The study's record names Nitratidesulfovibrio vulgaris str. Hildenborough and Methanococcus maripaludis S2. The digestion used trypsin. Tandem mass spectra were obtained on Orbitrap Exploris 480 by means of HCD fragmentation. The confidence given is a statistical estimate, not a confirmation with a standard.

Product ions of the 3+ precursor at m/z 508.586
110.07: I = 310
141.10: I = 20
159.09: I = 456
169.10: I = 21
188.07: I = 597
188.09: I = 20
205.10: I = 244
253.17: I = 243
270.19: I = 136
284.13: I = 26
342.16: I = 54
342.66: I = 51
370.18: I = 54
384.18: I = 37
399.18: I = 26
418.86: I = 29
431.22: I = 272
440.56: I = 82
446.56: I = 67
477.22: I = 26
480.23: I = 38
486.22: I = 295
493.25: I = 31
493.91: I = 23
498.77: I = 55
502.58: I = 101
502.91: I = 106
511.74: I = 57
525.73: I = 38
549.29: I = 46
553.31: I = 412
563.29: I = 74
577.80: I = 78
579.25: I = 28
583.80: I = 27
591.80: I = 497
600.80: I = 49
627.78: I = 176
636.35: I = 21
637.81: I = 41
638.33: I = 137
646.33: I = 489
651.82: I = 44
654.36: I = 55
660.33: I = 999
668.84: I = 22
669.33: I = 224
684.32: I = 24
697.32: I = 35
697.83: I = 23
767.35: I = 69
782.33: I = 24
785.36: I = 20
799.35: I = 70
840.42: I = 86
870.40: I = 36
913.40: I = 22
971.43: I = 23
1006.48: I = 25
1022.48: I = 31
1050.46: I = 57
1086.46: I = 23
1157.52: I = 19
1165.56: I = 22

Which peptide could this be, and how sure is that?
LRPADTADREGHW [0.99]

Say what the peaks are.
  110.07 H immonium
  141.10 int. PA-CO
  159.09 W immonium
  169.10 int. PA
  205.10 y1
  253.17 b2-NH3
  270.19 b2
  284.13 int. PAD
  342.16 y2
  342.66 y5++
  399.18 y3
  418.86 y11+++
  477.22 y8-H2O++
  480.23 int. REGH
  486.22 y8++
  498.77 b9++
  502.58 parent-H2O+++
  502.91 parent-NH3+++
  553.31 b5
  563.29 b10++
  579.25 y10++
  591.80 b11++
  627.78 y11++
  636.35 b6-H2O
  651.82 b12-NH3++
  654.36 b6
  660.33 b12++
  684.32 y5
  697.32 y12-NH3++
  782.33 y6-NH3
  799.35 y6
  840.42 b8
  870.40 y7
  971.43 y8
  1086.46 y9
  1157.52 y10
  1165.56 b11-NH3